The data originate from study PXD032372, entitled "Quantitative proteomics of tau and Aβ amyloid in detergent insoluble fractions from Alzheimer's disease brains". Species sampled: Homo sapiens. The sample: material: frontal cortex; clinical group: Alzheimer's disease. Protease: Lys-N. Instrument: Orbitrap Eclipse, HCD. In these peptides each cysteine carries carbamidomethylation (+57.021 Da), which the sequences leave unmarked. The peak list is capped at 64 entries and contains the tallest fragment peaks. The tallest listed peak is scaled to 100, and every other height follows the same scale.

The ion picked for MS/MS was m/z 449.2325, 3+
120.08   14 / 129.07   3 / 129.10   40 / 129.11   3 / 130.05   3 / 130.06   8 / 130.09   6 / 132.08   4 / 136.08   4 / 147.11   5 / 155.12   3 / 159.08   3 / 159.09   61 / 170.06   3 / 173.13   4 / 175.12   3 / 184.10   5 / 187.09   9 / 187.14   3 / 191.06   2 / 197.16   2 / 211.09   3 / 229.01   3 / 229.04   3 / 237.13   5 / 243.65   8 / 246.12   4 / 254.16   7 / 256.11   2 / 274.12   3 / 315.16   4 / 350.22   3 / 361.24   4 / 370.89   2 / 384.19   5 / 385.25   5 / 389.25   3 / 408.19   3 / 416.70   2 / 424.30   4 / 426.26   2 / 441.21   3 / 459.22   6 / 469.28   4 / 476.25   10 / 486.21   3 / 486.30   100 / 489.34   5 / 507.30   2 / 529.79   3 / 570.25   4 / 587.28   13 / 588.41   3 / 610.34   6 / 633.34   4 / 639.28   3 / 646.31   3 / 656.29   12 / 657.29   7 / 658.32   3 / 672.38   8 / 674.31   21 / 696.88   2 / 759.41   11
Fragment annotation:
immonium R: 129.11
immonium W: 159.09
y(4)(2+): 243.65
SW-CO internal: 246.12
PR internal: 254.16
SW-H2O internal: 256.11
SW internal: 274.12
b(3): 315.16
b(4)-H2O: 384.19
y(3): 389.25
b(5)-H2O: 441.21
b(5): 459.22
y(4)-NH3: 469.28
y(4): 486.30
b(6)-NH3: 570.25
b(6): 587.28
a(7): 646.31
b(7)-H2O: 656.29
b(7)-NH3: 657.29
y(5): 672.38
b(7): 674.31
y(6): 759.41
Possible identities: {"KGESGQSWPRLT": "99%"}
Formula: C58H92N18O19 | Error: -2.2 ppm | Intensity explained: 59% | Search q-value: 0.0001 | From protein: Prostaglandin E synthase 3 (PTGES3, Q15185) | Position in protein: 79-90 | Organism: Homo sapiens | Precursor neutral mass: 1344.676 Da | Order taken from the database: K1-E3, S4-G5, R10-T12